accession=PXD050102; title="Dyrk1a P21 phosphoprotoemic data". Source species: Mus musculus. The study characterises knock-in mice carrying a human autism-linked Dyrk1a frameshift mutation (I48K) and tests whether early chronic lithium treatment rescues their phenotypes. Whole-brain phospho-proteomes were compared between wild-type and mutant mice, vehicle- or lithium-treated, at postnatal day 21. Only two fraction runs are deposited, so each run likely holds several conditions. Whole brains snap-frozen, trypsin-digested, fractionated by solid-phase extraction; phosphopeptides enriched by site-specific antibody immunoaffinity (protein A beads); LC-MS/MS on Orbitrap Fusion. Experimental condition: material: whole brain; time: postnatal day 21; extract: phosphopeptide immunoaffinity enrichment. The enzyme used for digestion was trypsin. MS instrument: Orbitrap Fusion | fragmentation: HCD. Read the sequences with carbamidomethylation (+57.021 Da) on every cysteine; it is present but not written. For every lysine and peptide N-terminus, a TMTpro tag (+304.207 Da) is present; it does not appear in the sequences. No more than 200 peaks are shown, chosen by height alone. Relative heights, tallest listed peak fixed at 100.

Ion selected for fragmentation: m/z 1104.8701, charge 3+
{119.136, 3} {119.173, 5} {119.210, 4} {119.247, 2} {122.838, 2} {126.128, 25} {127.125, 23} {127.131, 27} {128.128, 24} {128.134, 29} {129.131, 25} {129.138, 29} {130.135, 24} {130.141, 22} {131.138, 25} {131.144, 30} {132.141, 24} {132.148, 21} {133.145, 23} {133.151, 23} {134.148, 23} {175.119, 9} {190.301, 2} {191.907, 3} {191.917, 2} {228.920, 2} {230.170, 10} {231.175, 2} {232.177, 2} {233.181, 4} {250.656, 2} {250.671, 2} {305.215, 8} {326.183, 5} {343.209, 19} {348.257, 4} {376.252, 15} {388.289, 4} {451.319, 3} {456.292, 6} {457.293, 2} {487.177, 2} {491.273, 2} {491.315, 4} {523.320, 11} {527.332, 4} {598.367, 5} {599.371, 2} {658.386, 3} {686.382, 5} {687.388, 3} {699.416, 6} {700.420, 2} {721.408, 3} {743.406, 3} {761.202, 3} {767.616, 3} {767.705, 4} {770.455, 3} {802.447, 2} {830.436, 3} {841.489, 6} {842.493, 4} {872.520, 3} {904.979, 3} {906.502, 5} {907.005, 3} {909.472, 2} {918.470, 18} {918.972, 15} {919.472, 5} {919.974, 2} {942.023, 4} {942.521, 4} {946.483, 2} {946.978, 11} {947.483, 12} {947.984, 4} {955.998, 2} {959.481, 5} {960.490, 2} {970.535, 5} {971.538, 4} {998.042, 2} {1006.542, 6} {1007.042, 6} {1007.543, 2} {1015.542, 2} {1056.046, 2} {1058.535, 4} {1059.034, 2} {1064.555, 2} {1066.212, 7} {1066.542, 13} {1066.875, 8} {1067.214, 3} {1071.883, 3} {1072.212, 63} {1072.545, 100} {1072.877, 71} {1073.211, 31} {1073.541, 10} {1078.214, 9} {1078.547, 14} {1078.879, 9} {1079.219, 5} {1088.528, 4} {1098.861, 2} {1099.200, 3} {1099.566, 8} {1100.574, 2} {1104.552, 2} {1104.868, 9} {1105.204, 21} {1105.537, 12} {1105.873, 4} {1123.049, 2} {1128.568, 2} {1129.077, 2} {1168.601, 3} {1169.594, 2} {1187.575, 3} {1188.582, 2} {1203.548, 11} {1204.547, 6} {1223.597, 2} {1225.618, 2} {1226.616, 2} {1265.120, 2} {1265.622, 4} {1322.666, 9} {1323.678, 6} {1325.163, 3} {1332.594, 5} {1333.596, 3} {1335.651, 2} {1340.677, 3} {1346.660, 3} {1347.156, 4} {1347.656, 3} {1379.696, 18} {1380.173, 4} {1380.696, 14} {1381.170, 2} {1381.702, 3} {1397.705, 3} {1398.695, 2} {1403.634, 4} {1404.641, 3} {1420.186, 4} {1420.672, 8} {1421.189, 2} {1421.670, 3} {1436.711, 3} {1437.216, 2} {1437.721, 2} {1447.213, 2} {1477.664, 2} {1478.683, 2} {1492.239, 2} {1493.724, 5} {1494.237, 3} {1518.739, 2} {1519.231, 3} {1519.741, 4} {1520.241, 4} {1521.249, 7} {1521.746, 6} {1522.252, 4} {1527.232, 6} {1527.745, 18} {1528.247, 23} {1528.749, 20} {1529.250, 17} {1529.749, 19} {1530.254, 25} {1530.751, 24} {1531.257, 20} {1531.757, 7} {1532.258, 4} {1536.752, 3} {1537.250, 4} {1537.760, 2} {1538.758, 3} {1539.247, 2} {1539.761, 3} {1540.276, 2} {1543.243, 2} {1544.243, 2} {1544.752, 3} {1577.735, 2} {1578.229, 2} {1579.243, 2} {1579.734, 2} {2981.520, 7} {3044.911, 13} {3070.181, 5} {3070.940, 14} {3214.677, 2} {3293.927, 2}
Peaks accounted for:
175.119,y1 +R
343.209,y3 +PA
456.292,y4 +L
527.332,y5 +A
598.367,y6 +A
699.416,y7 +T
770.455,y8 +A
841.489,y9 +A
970.535,y10 +E
1099.566,y11 +E
1477.664,y15
376.252,b1 +A
523.320,b2 +F
686.382,b3 +Y
743.406,b4 +G
830.436,b5 +S
959.481,b6 +E
1088.528,b7 +E
1203.548,b8 +D
1332.594,b9 +E
1403.634,b10 +A
918.470,b11²⁺ +K
946.978,b12²⁺ +G
326.183,y3-NH3
1168.601,y12-H3PO4
1225.618,y13-H3PO4
1322.666,y14-H3PO4
1379.696,y15-H3PO4
906.502,y16-H3PO4²⁺
946.483,y16-H2O²⁺
942.023,y17-H3PO4²⁺
1006.542,y18-H3PO4²⁺
1128.568,y20-H3PO4²⁺
1265.120,y23-H3PO4²⁺
1346.660,y24-H3PO4²⁺
1420.186,y25-H3PO4²⁺
909.472,b11-H2O²⁺
1058.535,b15-H3PO4²⁺
1123.049,b16-H3PO4²⁺
1187.575,b17-H3PO4²⁺
1380.173,b22-H3PO4²⁺
1436.711,b23-H3PO4²⁺
348.257,a1
658.386,a3
802.447,a5
1072.212,parent-H3PO4³⁺
1098.861,parent-H2O³⁺
1104.868,parent³⁺
305.215,cleaved tag
126.128,reporter
127.125,reporter
127.131,reporter
128.128,reporter
128.134,reporter
129.131,reporter
129.138,reporter
130.135,reporter
130.141,reporter
131.138,reporter
131.144,reporter
132.141,reporter
132.148,reporter
133.145,reporter
133.151,reporter
134.148,reporter
457.293,y4 M+1
599.371,y6 M+1
687.388,b3 M+1
700.420,y7 M+1
842.493,y9 M+1
907.005,y16-H3PO4²⁺ M+1
918.972,b11²⁺ M+1
919.472,b11²⁺ M+2
919.974,b11²⁺ M+3
942.521,y17-H3PO4²⁺ M+1
947.483,b12²⁺ M+1
947.984,b12²⁺ M+2
960.490,b6 M+1
971.538,y10 M+1
1007.042,y18-H3PO4²⁺ M+1
1007.543,y18-H3PO4²⁺ M+2
1059.034,b15-H3PO4²⁺ M+1
1072.545,parent-H3PO4³⁺ M+1
1072.877,parent-H3PO4³⁺ M+2
1073.211,parent-H3PO4³⁺ M+3
1099.200,parent-H2O³⁺ M+1
1100.574,y11 M+1
1105.204,parent³⁺ M+1
1105.537,parent³⁺ M+2
1105.873,parent³⁺ M+3
1129.077,y20-H3PO4²⁺ M+1
1169.594,y12-H3PO4 M+1
1204.547,b8 M+1
1226.616,y13-H3PO4 M+1
1265.622,y23-H3PO4²⁺ M+1
1323.678,y14-H3PO4 M+1
1333.596,b9 M+1
1347.156,y24-H3PO4²⁺ M+1
1347.656,y24-H3PO4²⁺ M+2
1380.696,y15-H3PO4 M+1
1381.702,y15-H3PO4 M+2
1404.641,b10 M+1
1437.216,b23-H3PO4²⁺ M+1
1437.721,b23-H3PO4²⁺ M+2
Top candidate: AFYGSEEDEAKGPGS[+79.9663]EEAATAALPAR (very strong, 99%)
Intensity explained: 69% | Source protein: AP-3 complex subunit beta-2 (Ap3b2, Q9JME5) | Position in protein: 268-293 | Precursor neutral mass: 3311.588 Da | Order not shown by the fragments: P13-S15, P24-A25